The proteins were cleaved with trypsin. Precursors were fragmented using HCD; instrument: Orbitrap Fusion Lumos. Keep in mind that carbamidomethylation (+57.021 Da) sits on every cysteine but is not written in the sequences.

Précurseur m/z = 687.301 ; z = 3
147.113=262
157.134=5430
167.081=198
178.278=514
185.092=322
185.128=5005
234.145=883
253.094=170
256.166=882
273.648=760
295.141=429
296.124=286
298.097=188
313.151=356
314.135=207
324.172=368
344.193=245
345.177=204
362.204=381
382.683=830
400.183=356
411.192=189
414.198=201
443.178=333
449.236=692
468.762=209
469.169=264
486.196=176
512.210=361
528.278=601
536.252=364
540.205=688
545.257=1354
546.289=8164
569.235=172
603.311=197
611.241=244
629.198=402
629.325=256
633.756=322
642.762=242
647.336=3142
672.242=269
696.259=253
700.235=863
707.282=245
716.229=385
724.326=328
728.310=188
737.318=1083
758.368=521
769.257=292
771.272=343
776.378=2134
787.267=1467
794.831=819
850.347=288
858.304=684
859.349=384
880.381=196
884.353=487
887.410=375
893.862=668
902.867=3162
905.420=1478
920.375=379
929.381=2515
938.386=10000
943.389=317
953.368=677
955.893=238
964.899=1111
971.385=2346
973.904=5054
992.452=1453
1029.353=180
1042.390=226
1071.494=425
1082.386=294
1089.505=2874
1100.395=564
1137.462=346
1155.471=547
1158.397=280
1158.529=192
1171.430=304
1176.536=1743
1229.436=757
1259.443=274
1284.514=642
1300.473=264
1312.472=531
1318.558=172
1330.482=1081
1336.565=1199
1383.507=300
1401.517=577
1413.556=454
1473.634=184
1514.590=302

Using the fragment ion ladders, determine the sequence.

The precursor is at m/z 687.301, its charge is 3+, and its neutral mass is 2058.881 Da.

y series from the C-terminal end, starting value H2O + H+ (19.018):
y1 147.113: +128.095 = K
y2 234.145: +87.032 = S
y3 362.204: +128.059 = Q
y4 449.236: +87.032 = S
y5 546.289: +97.053 = P
y6 647.336: +101.047 = T
y7 776.378: +129.042 = E
y8 905.420: +129.042 = E
y9 992.452: +87.032 = S
y10 1089.505: +97.053 = P
y11 1176.536: +87.031 = S
y12 1336.565: +160.029 = C(+57.02)
y13 1473.634: +137.069 = H
What is left from the last y ion to MH+: 586.25 = an unread stretch

b ions in order from the N-terminus, measured from a proton (1.007):
b2 185.128: +184.121 = tentatively A + L/I, order unknown
b3 256.166: +71.038 = A
b? 724.326: +468.160 = an unread stretch
b? 884.353: +160.027 = C(+57.02)
b? 971.385: +87.032 = S
b? 1155.471: +184.086 = tentatively P + S, order unknown
b? 1284.514: +129.043 = E
b? 1413.556: +129.042 = E

Across the two ladders, b 256.166 to the complement of y 1473.634: 331.10 = an unread stretch

These singly charged ions give only part of the sequence: <184.121>A<331.10>HCSPSEETPSQSK.

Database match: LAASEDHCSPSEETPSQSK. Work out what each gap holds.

184.121 Da is LA, whose residues add up to 184.121.
331.10 Da is SED, whose residues add up to 331.102.
Its calculated mass is 2058.880 Da, and the precursor gives 2058.881.

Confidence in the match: 0.99
Peak identities:
y1: 147.113
y2: 234.145
y3: 362.204
y4: 449.236
y5: 546.289
y5 2+: 273.648
y6: 647.336
y6 2+: 324.172
y7: 776.378
y8: 905.420
y9: 992.452
y10: 1089.505
y10 2+: 545.257
y11: 1176.536
y12: 1336.565
y13: 1473.634
y13 2+: 737.318
y14 2+: 794.831
y15 2+: 859.349
y16 2+: 902.867
y17 2+: 938.386
y18 2+: 973.904
b2: 185.128
b3: 256.166
b7: 724.326
b8: 884.353
b9: 971.385
b9 2+: 486.196
b11: 1155.471
b12: 1284.514
b12 2+: 642.762
b13: 1413.556
b13 2+: 707.282
y3-H2O: 344.193
y3-NH3: 345.177
y5-H2O: 528.278
y6-H2O: 629.325
y7-H2O: 758.368
y8-H2O: 887.410
y10-H2O: 1071.494
y10-H2O 2+: 536.252
y11-H2O: 1158.529
y12-H2O: 1318.558
y13-H2O 2+: 728.310
y15-H2O 2+: 850.347
y16-H2O 2+: 893.862
y17-H2O 2+: 929.381
y18-H2O 2+: 964.899
b11-H2O: 1137.462
b11-H2O 2+: 569.235
b12-H2O 2+: 633.756
a2: 157.134
a9: 943.389
int SP-H2O: 167.081
int SP: 185.092
int DH: 253.094
int PSQ-H2O: 295.141
int PSE-H2O: 296.124
int HC: 298.097
int PSQ: 313.151
int PSE: 314.135
int PSQS: 400.183
int TPSQ: 414.198
int PSEE: 443.178
int SEDH: 469.169